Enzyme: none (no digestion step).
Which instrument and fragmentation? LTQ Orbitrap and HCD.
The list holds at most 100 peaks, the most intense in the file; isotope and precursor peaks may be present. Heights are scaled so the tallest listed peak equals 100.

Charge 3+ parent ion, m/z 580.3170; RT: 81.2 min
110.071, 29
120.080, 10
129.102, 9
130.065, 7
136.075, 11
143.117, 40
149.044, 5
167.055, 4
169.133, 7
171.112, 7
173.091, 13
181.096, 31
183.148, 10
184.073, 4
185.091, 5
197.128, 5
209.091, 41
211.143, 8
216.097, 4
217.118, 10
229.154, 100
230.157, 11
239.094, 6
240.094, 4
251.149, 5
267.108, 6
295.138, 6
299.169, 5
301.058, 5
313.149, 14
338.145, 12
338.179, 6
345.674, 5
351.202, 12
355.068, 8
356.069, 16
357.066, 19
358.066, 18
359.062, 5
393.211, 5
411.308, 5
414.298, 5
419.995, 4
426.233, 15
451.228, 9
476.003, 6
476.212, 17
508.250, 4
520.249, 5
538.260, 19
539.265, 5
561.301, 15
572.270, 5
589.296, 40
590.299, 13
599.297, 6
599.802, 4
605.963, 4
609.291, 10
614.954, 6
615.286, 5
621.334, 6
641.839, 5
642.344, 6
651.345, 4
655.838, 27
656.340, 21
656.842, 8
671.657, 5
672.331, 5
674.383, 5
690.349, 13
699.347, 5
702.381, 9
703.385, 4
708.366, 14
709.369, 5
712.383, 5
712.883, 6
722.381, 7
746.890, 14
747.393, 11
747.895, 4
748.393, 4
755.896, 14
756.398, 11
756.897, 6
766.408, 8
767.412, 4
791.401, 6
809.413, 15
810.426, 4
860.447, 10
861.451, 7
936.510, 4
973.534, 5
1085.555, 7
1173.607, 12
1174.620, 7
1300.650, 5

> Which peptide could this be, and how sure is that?
LPSQYITGLAEHLSPL
Est. probability: 0.99
Other candidates: nothing close

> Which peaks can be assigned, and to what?
110.071 = imm H, 136.075 = imm Y, 183.148 = a2, 211.143 = b2, 229.154 = y2, 230.157 = y2 isotope, 295.138 = int. PSQ-H2O, 313.149 = int. PSQ, 338.145 = int. AEH, 338.179 = int. HLS, 426.233 = b4, 451.228 = int. LAEH, 476.212 = int. PSQY, 561.301 = a5, 572.270 = b5-NH3, 589.296 = b5, 590.299 = b5 isotope, 655.838 = b12++, 656.340 = b12++ isotope, 656.842 = b12++ 2nd isotope, 674.383 = a6, 702.381 = b6, 703.385 = b6 isotope, 712.383 = b13++, 712.883 = b13++ isotope, 746.890 = b14-H2O++, 747.393 = b14-H2O++ isotope, 747.895 = b14-H2O++ 2nd isotope, 748.393 = b14-H2O++ 3rd isotope, 755.896 = b14++, 756.398 = b14++ isotope, 756.897 = b14++ 2nd isotope, 766.408 = y7, 767.412 = y7 isotope, 860.447 = b8, 861.451 = b8 isotope, 936.510 = y9, 973.534 = b9, 1173.607 = b11, 1174.620 = b11 isotope

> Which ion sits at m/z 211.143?
The peak at m/z 211.143 belongs to b2, i.e. the first 2 residues (LP), charge 1+.

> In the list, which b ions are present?
b2, b4, b5, b6, b8, b9, b11, b12, b13 and b14.